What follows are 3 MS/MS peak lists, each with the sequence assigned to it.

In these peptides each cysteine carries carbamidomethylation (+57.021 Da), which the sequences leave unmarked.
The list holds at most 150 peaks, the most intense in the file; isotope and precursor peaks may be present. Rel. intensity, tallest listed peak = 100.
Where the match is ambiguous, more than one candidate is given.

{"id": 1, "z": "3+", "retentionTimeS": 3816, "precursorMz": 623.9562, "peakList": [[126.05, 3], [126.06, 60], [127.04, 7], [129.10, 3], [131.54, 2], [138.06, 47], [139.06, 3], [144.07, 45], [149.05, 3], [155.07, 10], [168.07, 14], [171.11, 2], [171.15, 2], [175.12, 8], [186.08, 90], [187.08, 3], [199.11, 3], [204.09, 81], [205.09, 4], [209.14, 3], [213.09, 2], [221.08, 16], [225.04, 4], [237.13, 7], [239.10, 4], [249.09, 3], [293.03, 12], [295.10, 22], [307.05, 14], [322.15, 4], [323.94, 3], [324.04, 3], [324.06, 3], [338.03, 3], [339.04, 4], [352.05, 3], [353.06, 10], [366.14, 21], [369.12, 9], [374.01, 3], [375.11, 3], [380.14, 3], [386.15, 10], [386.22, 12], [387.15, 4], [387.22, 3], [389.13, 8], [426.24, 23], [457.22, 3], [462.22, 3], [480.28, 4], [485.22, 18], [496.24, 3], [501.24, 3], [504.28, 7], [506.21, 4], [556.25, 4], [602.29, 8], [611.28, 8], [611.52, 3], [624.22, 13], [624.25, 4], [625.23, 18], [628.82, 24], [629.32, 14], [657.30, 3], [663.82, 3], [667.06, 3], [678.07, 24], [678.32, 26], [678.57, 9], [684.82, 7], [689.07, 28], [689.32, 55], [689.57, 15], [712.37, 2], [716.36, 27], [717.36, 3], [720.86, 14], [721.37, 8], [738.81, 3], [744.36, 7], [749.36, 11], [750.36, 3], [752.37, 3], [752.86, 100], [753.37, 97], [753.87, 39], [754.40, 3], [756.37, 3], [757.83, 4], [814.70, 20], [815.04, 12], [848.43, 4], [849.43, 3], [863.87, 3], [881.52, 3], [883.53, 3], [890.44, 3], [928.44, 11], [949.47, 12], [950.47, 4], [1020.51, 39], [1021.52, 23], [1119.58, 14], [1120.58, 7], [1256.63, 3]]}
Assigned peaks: 175.12 y1 +R | 386.22 y4 +GGP | 501.24 y5 +D | 602.29 y6 +T | 749.36 y7 +F | 848.43 y8 +V | 949.47 y9 +T | 1020.51 y10 +A | 1119.58 y11 +V | 1256.63 y12 +H | 628.82 y12 2+ | 249.09 b2 +TM(ox) | 386.15 b3 +H | 485.22 b4 +V | 556.25 b5 +A | 657.30 b6 +T | 756.37 b7 +V | 322.15 b3-CH4SO | 457.22 a4 | 138.06 HexNAc fragment oxonium | 144.07 HexNAc fragment oxonium | 168.07 HexNAc-2H2O oxonium | 186.08 HexNAc-H2O oxonium | 204.09 HexNAc oxonium | 366.14 HexHexNAc oxonium | 752.86 Y0 2+ | 171.11 VA internal | 209.14 HV-CO internal | 237.13 HV internal | 139.06 HexNAc fragment oxonium isotope | 187.08 HexNAc-H2O oxonium isotope | 205.09 HexNAc oxonium isotope | 387.15 b3 isotope | 387.22 y4 isotope | 629.32 y12 2+ isotope | 750.36 y7 isotope | 753.37 Y0 2+ isotope | 753.87 Y0 2+ 2nd isotope | 849.43 y8 isotope | 950.47 y9 isotope | 1021.52 y10 isotope | 1120.58 y11 isotope
ID: TM(ox)HVATVFTDGGPR and O-linked sugar of composition HexNAc1Hex1 (+365.132 Da), position not fixed by the fragments [fairly confident]

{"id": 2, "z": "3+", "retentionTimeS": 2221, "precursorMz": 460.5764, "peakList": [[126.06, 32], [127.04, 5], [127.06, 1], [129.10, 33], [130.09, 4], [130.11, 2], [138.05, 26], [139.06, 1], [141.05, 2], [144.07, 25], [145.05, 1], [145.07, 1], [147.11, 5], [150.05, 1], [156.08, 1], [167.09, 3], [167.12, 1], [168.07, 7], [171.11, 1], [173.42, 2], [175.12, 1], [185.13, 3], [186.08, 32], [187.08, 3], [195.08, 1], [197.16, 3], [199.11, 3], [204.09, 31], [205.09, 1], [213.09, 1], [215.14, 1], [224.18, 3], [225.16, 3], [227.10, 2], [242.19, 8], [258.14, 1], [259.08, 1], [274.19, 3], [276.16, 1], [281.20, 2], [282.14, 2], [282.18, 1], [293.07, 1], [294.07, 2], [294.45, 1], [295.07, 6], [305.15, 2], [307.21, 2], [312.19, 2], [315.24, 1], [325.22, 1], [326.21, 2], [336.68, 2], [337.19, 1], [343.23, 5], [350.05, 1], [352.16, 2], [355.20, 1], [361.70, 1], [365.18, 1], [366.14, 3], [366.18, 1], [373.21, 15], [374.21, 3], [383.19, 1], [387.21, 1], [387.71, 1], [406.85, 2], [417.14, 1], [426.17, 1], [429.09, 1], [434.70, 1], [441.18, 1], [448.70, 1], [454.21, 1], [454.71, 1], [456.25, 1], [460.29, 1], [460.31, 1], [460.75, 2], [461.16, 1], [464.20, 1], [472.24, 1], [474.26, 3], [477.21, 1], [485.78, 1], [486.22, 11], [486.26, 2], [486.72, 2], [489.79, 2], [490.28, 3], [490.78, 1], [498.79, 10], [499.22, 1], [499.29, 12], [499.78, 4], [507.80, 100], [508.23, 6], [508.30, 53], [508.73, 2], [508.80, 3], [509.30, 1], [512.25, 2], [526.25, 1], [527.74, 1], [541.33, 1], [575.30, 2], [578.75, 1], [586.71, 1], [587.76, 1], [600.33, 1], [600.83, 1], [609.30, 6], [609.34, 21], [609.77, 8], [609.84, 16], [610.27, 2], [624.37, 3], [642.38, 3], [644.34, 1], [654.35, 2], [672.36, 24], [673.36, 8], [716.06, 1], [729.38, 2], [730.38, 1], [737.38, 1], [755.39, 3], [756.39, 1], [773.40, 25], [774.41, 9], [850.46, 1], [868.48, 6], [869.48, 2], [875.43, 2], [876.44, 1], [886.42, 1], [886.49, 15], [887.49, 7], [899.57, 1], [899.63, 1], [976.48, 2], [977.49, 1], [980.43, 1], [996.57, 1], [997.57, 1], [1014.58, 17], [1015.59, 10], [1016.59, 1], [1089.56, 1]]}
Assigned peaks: 147.11 y1 +K | 276.16 y2 +E | 373.21 y3 +P | 474.26 y4 +T | 575.30 y5 +T | 672.36 y6 +P | 336.68 y6 2+ | 773.40 y7 +T | 387.21 y7 2+ | 886.49 y8 +L | 242.19 b2 +KL | 343.23 b3 +T | 541.33 b5 +PT | 642.38 b6 +T | 868.48 b8 +PE | 129.10 y1-H2O | 130.09 y1-NH3 | 258.14 y2-H2O | 355.20 y3-H2O | 456.25 y4-H2O | 654.35 y6-H2O | 755.39 y7-H2O | 224.18 b2-H2O | 225.16 b2-NH3 | 326.21 b3-NH3 | 624.37 b6-H2O | 315.24 a3 | 138.05 HexNAc fragment oxonium | 144.07 HexNAc fragment oxonium | 168.07 HexNAc-2H2O oxonium | 186.08 HexNAc-H2O oxonium | 204.09 HexNAc oxonium | 366.14 HexHexNAc oxonium | 507.80 Y0 2+ | 609.34 Y1 2+ | 1014.58 Y0 | 171.11 TP-CO internal | 199.11 TP internal | 215.14 LT internal | 227.10 PE internal | 312.19 LTP internal | 526.25 PTTPE internal | 130.11 y1-H2O isotope | 139.06 HexNAc fragment oxonium isotope | 145.07 HexNAc fragment oxonium isotope | 187.08 HexNAc-H2O oxonium isotope | 205.09 HexNAc oxonium isotope | 374.21 y3 isotope | 387.71 y7 2+ isotope | 508.30 Y0 2+ isotope | 508.80 Y0 2+ 2nd isotope | 509.30 Y0 2+ 3rd isotope | 609.84 Y1 2+ isotope | 673.36 y6 isotope | 756.39 y7-H2O isotope | 774.41 y7 isotope | 869.48 b8 isotope | 887.49 y8 isotope | 1015.59 Y0 isotope | 1016.59 Y0 2nd isotope
ID: KLTPTTPEK with O-linked sugar of composition HexNAc1Hex1 (+365.132 Da); the site is not settled [fairly confident]

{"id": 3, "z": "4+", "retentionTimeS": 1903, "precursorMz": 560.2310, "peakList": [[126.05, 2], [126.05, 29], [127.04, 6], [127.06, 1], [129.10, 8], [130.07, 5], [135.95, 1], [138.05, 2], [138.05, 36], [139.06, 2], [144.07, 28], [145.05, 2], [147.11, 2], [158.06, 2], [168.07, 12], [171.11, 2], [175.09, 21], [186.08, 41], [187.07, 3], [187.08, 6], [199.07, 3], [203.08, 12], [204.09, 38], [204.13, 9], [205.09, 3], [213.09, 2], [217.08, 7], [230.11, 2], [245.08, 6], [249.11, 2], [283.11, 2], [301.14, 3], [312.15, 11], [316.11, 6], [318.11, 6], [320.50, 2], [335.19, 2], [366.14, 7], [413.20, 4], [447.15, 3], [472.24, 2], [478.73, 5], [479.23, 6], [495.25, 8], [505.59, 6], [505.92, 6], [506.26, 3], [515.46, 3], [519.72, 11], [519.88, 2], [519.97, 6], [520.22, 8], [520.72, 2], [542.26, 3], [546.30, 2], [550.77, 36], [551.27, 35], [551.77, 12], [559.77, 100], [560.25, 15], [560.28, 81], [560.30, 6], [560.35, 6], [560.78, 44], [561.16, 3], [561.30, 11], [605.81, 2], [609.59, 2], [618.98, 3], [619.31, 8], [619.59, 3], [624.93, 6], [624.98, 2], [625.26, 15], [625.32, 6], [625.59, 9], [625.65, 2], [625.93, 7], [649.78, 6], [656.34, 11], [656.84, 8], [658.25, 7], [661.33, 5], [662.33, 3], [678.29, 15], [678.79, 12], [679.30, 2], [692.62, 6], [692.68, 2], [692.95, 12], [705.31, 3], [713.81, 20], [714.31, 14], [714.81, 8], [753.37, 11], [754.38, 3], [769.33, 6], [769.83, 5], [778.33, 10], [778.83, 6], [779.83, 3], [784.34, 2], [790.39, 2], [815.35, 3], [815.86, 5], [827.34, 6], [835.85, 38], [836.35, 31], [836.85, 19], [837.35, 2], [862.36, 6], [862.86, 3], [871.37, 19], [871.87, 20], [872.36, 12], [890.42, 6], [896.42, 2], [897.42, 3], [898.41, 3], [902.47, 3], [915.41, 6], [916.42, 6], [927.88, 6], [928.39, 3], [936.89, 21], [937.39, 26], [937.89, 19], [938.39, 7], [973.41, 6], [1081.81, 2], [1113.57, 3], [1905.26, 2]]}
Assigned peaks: 147.11 y1 +K | 335.19 y3 +ST | 896.42 y8 | 649.78 y12 2+ | 678.29 y13 2+ +G | 713.81 y14 2+ +A | 778.33 y15 2+ +E | 835.85 y16 2+ +D | 871.37 y17 2+ +A | 203.08 b2 +MA | 318.11 b3 +D | 447.15 b4 +E | 129.10 y1-H2O | 769.33 y15-H2O 2+ | 862.36 y17-H2O 2+ | 175.09 a2 | 138.05 HexNAc fragment oxonium | 144.07 HexNAc fragment oxonium | 168.07 HexNAc-2H2O oxonium | 186.08 HexNAc-H2O oxonium | 204.09 HexNAc oxonium | 366.14 HexHexNAc oxonium | 519.72 Y1 4+ | 624.93 Y0 3+ | 692.62 Y1 3+ | 936.89 Y0 2+ | 187.07 AD internal | 199.07 SE-H2O internal | 217.08 SE internal | 245.08 DE internal | 316.11 ADE internal | 139.06 HexNAc fragment oxonium isotope | 187.08 HexNAc-H2O oxonium isotope | 205.09 HexNAc oxonium isotope | 519.97 Y1 4+ isotope | 520.22 Y1 4+ 2nd isotope | 678.79 y13 2+ isotope | 679.30 y13 2+ 2nd isotope | 692.95 Y1 3+ isotope | 714.31 y14 2+ isotope | 714.81 y14 2+ 2nd isotope | 769.83 y15-H2O 2+ isotope | 778.83 y15 2+ isotope | 836.35 y16 2+ isotope | 836.85 y16 2+ 2nd isotope | 837.35 y16 2+ 3rd isotope | 862.86 y17-H2O 2+ isotope | 871.87 y17 2+ isotope | 872.36 y17 2+ 2nd isotope | 937.39 Y0 2+ isotope | 937.89 Y0 2+ 2nd isotope | 938.39 Y0 2+ 3rd isotope
ID: MADEAGSEADHEGTHSTK + O-linked sugar of composition HexNAc1Hex1 (+365.132 Da) (site open) [fairly confident]

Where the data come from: The sample is from Homo sapiens. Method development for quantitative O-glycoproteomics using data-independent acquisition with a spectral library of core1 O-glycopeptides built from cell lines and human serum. Recorded for this sample: material: serum; depletion: top 12 abundant proteins depleted; extract: Jacalin lectin enrichment (T/Tn glycopeptides), high-pH fractionated. The sample was digested using trypsin. MS2 spectra: HCD, acquired on Orbitrap Fusion.